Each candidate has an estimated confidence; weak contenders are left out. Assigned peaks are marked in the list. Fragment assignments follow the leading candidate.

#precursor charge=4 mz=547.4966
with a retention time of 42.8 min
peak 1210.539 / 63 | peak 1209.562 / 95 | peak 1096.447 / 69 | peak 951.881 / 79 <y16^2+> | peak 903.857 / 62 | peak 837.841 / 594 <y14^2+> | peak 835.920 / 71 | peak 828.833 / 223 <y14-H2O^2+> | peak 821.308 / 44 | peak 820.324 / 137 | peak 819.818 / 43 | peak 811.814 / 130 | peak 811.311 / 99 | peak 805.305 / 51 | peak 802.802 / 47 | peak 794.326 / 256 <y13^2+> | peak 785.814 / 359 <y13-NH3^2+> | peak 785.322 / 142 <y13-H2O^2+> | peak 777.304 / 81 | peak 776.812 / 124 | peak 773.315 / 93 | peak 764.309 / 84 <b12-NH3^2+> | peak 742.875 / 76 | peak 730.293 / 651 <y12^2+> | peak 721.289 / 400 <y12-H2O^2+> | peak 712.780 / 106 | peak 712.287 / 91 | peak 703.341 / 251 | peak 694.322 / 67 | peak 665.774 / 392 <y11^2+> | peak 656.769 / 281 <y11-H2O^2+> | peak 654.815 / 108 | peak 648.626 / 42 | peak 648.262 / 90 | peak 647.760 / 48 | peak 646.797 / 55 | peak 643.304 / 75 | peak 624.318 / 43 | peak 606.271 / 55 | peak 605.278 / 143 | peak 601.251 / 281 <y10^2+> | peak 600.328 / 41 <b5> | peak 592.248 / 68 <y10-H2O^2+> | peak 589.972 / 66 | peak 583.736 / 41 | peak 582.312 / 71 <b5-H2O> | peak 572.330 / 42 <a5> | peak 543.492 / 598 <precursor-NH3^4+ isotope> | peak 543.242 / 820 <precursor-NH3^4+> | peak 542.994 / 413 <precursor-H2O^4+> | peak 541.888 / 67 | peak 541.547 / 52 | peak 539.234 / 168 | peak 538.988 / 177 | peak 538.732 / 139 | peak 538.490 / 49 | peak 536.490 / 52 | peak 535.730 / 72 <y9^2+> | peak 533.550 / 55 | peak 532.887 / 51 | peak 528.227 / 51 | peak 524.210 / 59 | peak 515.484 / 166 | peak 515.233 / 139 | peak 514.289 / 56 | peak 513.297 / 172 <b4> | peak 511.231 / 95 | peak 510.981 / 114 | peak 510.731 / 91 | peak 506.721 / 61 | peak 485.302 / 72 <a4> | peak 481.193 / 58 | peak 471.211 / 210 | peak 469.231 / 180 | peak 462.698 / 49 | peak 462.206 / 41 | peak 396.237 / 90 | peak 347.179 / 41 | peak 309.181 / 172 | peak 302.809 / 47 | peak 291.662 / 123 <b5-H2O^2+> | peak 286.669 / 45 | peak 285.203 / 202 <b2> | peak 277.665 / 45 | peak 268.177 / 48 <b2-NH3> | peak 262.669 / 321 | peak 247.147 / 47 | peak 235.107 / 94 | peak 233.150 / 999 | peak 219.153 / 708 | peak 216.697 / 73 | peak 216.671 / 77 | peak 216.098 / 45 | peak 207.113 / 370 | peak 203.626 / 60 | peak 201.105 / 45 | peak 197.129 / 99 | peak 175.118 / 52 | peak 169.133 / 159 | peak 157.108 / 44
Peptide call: RKPMSQEEMEFIQRGGPE, carrying a calcium ion in place of two protons (+37.947 Da) at an undetermined site
Conf.: tentative

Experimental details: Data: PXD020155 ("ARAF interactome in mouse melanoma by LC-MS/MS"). Biological source: Mus musculus. Conditions of this sample: strain: NRAS-mutated mouse melanoma cells; material: cultured melanoma cells; medium: HAM F-12 with 10% fetal bovine serum; extract: anti-ARAF immunoprecipitation, on-bead tryptic digest. The proteins underwent trypsin digestion. Spectra from Q Exactive HF-X, fragmentation method HCD.